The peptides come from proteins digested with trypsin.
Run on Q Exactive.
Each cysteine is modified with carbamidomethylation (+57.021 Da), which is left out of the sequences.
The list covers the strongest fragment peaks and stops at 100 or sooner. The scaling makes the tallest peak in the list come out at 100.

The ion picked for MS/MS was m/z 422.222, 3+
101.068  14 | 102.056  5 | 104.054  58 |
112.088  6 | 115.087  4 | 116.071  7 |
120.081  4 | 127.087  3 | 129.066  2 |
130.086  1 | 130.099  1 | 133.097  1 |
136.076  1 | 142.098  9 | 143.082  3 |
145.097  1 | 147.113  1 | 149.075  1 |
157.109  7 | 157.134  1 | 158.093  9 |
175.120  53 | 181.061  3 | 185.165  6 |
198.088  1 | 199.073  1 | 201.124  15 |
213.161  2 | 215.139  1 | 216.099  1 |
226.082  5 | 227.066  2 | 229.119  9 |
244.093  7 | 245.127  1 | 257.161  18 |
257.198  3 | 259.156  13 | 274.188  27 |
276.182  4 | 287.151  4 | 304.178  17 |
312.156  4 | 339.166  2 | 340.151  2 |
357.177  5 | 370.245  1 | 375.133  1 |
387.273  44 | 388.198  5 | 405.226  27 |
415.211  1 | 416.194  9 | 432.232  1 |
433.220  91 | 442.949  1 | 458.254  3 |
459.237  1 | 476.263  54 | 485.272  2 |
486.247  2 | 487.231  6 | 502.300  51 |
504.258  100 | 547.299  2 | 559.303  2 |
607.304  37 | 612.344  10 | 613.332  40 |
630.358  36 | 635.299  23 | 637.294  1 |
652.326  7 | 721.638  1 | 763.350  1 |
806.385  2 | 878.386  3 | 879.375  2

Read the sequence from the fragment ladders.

A neutral mass of 1263.644 Da follows from the precursor at m/z 422.222 with charge 3+.

y series from the C-terminal end, starting value H2O + H+ (19.018):
y1 175.120: +156.102 = R
y2 274.188: +99.068 = V
y3 387.273: +113.085 = L/I
y4 502.300: +115.027 = D
y5 630.358: +128.058 = Q
What remains between the final y ion and the whole peptide (MH+)? 634.29 = an unresolved gap

Series: b; read from: N-terminus; start: a proton (1.007):
b2 304.178: +303.171 = a gap that may be F + R (this step gives no order)
b3 433.220: +129.042 = E
b4 504.258: +71.038 = A
b5 635.299: +131.041 = M
b7 878.386: +243.087 = a gap that may be D + Q, or E + N, or G + W (this step gives no order)
Between the last b ion and the whole peptide (MH+ - H2O): 368.25 = an unresolved gap

Reading, N- to C-terminus: (303.171 Da)EAMQDLVR (unresolved stretches are given as masses). L stands for leucine or isoleucine, which have the same mass.

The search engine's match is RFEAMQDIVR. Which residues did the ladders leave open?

- RF: calculated 303.170, observed 303.171
Total: 1263.639 Da calculated, 1263.644 Da from the precursor.

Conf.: very high
Fragment assignments:
504.258	b4
433.220	b3
104.054	imm(M)
476.263	a4
175.120	y1
502.300	y4
387.273	y3
613.332	y5-NH3
607.304	a5
630.358	y5
405.226	a3
274.188	y2
635.299	b5
257.161	y2-NH3
304.178	b2
201.124	internal DI-CO
612.344	y5-H2O
158.093	y1-NH3
416.194	b3-NH3
229.119	internal DI
157.109	y1-H2O
244.093	internal QD
112.088	imm(R-NH3)
487.231	b4-NH3
185.165	internal IV-CO
357.177	internal QDI
102.056	imm(E)
276.182	a2
120.081	imm(F)
287.151	b2-NH3
878.386	b7
213.161	internal IV
486.247	b4-H2O
485.272	y4-NH3
216.099	internal QD-CO
375.133	internal MQD
415.211	b3-H2O
370.245	y3-NH3